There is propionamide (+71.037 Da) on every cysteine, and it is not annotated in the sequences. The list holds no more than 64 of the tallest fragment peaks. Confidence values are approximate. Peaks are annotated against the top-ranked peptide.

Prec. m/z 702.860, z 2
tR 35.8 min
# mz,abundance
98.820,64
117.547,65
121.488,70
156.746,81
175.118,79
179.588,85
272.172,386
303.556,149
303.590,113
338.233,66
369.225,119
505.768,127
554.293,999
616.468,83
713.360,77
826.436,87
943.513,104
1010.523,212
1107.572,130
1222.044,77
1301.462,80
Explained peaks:
- 175.118: y1
- 272.172: y2
- 369.225: y3
- 713.360: y6
- 826.436: y7
- 1010.523: y9
- 505.768: y9 2+
- 1107.572: y10
- 554.293: y10 2+
Suggested sequence: EPAPPSLESQPPR
Probability correct: 99%
Molecular formula: C61H97N17O21; Calculated mass: 1403.7045 Da; Bond coverage: 7 of 12; Protein match: Acyl-CoA-binding domain-containing protein 4 (ACBD4, Q2KHT9); Position in protein: 161-173; Species: Bos taurus; Observed mass: 1403.705 Da; Stretches of unproven order: E1-A3, P5-S6, E8-Q10

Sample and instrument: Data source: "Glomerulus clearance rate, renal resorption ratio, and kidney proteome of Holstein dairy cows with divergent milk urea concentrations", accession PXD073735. Sample origin: Bos taurus. Experimental condition: strain: German Holstein; material: kidney cortex and medulla; medium: total mixed ration, 15% crude protein. Proteolysis: trypsin. The mass spectrometer used for acquisition was Q Exactive HF.